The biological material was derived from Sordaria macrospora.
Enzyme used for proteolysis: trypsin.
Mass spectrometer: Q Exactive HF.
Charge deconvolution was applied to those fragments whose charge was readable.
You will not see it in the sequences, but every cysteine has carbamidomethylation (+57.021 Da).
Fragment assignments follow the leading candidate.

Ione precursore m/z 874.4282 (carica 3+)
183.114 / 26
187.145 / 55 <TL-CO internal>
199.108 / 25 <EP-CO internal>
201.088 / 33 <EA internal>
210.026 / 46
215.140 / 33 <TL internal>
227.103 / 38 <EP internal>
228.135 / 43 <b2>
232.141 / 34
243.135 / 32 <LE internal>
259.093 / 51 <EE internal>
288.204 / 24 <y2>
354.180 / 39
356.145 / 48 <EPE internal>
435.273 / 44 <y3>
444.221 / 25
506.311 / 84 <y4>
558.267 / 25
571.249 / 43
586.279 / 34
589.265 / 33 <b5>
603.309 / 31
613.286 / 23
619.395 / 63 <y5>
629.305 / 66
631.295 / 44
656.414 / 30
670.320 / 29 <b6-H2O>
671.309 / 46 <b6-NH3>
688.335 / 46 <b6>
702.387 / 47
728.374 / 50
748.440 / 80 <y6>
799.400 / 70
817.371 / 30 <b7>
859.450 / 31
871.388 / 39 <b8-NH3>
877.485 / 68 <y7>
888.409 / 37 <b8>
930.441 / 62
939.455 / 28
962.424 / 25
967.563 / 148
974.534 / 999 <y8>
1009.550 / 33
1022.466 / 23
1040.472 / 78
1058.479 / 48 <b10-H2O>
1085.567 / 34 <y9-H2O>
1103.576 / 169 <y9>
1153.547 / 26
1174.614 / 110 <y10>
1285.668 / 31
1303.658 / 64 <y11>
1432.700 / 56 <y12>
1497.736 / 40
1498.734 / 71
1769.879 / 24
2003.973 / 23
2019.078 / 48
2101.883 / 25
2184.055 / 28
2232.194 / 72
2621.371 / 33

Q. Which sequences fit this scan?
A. LNTEMVEASTLEEAEPEEIAFIR
Est. probability: 99%
Competing matches: none

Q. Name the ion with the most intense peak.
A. Peak at m/z 974.534, assigned y8: the last 8 residues (PEEIAFIR), charge 1+.